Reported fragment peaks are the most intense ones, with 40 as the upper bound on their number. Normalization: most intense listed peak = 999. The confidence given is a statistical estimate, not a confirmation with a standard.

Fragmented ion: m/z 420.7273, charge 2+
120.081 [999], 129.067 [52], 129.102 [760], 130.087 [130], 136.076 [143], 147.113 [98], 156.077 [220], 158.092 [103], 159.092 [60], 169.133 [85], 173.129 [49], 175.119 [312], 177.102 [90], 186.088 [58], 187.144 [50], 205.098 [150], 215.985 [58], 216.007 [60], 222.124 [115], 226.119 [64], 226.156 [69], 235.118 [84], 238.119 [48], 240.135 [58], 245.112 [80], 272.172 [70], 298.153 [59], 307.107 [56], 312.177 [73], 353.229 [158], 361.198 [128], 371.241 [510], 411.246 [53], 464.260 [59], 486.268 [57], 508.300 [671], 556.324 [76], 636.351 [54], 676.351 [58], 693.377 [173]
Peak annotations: y1 (156.077); y2 (312.177); y3 (411.246); y4 (508.300); y5 (636.351); y6 (693.377); b2 (205.098); y6-NH3 (676.351); a2 (177.102); int(GQ-CO) (158.092); int(GQ) (186.088); int(QP) (226.119); int(PVR) (353.229); imm. F (120.081)
Candidate: FGQPVRH
Reliability: near certain, 99%
Could also be: n/a
Chemical formula: C38H57N13O9; Calculated monoisotopic mass: 839.4402 Da; Backbone bonds with an ion: 6 of 6; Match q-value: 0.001; From protein: tripeptidyl-peptidase II (NFIA_068200, A1D7F7); Position in protein: 161-167; Precursor neutral mass: 839.440 Da; Specificity: one end was not made by the enzyme

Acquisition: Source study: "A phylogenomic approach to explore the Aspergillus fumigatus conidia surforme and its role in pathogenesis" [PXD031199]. Trypsin shaving of the conidial surface of four Aspergillus species (A. fumigatus, A. fischeri, A. oerlinghausenensis, A. lentulus) in resting and swollen (4 h germinated) conidia. The aim is to find surface proteins unique to A. fumigatus. Three biological replicates per species. Sample details: material: conidial surface peptides (trypsin shaving); medium: potato dextrose agar. The enzyme used for digestion was trypsin. Spectra from Q Exactive HF.